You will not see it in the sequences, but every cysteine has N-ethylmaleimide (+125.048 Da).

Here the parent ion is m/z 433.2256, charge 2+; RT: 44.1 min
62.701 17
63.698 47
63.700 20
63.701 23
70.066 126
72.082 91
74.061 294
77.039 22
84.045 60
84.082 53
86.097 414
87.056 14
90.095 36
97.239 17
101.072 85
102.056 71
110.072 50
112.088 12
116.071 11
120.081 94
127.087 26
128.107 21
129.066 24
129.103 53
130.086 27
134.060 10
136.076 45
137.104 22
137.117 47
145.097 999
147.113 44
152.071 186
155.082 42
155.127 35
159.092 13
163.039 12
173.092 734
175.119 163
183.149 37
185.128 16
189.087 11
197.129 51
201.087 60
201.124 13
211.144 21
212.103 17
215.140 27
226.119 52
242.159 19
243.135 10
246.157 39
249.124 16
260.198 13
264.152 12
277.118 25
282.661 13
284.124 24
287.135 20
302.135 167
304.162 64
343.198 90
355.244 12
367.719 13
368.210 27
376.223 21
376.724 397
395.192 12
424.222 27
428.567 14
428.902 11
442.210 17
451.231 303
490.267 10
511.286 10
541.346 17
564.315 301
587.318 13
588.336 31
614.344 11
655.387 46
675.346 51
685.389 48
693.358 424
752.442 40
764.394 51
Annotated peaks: {"y1": 175.119, "y2": 304.162, "y3": 451.231, "y4": 564.315, "y4(2+)": 282.661, "y5": 693.358, "y6": 764.394, "b2": 173.092, "b3": 302.135, "y2-NH3": 287.135, "y5-H2O": 675.346, "b2-H2O": 155.082, "b3-H2O": 284.124, "a1": 74.061, "a2": 145.097, "prec-H2O(2+)": 424.222, "int(AE)": 201.087, "int(EI-CO)": 215.140, "int(EI)": 243.135, "int(FE-CO)": 249.124, "int(FE)": 277.118, "imm. E-H2O": 84.045, "imm. L/I": 86.097, "imm. E": 102.056, "imm. R-NH3": 112.088, "imm. F": 120.081}
Candidate: TAEIFER
Confidence: confident
Other possibilities: none
Molecular formula: C38H60N10O13
Calculated monoisotopic mass: 864.4341 Da
Mass error: +2.9 ppm
Matched intensity: 66%
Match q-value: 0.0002
Source protein: Sorting nexin 6, isoform B (Snx6, M9NDI3)
Location: 313-319
Taxon: Drosophila melanogaster
Measured neutral mass: 864.437 Da
Residues whose order the peaks leave open: none

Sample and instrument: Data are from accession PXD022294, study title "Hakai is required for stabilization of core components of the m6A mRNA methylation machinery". The sample comes from Drosophila melanogaster. The sample: strain: S2R+; material: cells; silac mix: Hakai knockdown (heavy) vs lacZ control knockdown (light), forward. The protease here was trypsin. These are HCD spectra acquired on Q Exactive Plus.